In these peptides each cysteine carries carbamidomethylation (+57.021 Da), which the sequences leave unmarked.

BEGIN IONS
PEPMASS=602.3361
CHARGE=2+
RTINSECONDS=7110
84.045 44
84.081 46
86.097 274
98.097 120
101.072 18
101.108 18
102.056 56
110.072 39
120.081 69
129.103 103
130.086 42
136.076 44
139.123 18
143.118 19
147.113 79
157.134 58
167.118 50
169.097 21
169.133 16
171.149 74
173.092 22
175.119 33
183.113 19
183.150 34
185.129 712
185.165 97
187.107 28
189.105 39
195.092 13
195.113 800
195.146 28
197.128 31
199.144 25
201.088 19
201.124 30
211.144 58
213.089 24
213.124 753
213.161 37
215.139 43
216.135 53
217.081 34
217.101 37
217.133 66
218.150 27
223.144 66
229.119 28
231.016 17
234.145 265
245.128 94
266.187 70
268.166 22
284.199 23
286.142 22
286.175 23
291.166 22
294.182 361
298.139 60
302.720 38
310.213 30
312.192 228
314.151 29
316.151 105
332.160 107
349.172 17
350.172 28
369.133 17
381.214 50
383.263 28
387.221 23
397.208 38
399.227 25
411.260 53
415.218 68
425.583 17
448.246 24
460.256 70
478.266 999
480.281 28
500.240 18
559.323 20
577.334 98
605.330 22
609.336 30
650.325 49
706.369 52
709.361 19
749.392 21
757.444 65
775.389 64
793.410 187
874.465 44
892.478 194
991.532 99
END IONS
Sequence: [Delta:H(2)C(2)]-VSVVSEVPFSK
Assignment confidence: 90%
Modified residues: an acetaldehyde adduct on the N-terminus; Share of listed intensity explained: 77%; Bond coverage: 8 of 10; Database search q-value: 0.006; Protein match: Large ribosomal subunit protein eL22 (rpl-22, P52819); Position in protein: 72-82; Taxon: Caenorhabditis elegans; Precursor neutral mass: 1202.658 Da; Residues the ladder does not order: V1-S2, S5-E6
Identified fragments:
- immonium E-H2O, 84.045
- immonium K-NH3, 84.081
- a1, 98.097
- immonium K, 101.108
- immonium E, 102.056
- immonium F, 120.081
- y1-H2O, 129.103
- y1-NH3, 130.086
- y1, 147.113
- int(SV-H2O), 169.097
- int(VP-CO), 169.133
- int(VV-CO), 171.149
- a2, 185.129
- int(SV), 187.107
- b2-H2O, 195.113
- int(VP), 197.128
- int(VV), 199.144
- int(EV-CO), 201.124
- b2, 213.124
- y2-H2O, 216.135
- int(SE), 217.081
- int(PF-CO), 217.133
- int(EV), 229.119
- y2, 234.145
- int(PF), 245.128
- int(SVV-H2O), 268.166
- a3, 284.199
- int(SVV), 286.175
- b3-H2O, 294.182
- int(VSE-H2O), 298.139
- b3, 312.192
- int(PFS-H2O), 314.151
- int(VSE), 316.151
- int(PFS), 332.160
- y3, 381.214
- a4, 383.263
- y7 2+, 397.208
- b4, 411.260
- int(VVSE), 415.218
- y4-H2O, 460.256
- y4, 478.266
- b5-H2O, 480.281
- y5-H2O, 559.323
- y5, 577.334
- y7, 793.410
- y8-H2O, 874.465
- y8, 892.478

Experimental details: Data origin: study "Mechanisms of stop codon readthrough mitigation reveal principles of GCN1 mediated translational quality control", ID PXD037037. Organisms in this study: Caenorhabditis elegans and Homo sapiens. The protease here was trypsin. Tandem mass spectra were obtained on Q Exactive HF by means of HCD fragmentation.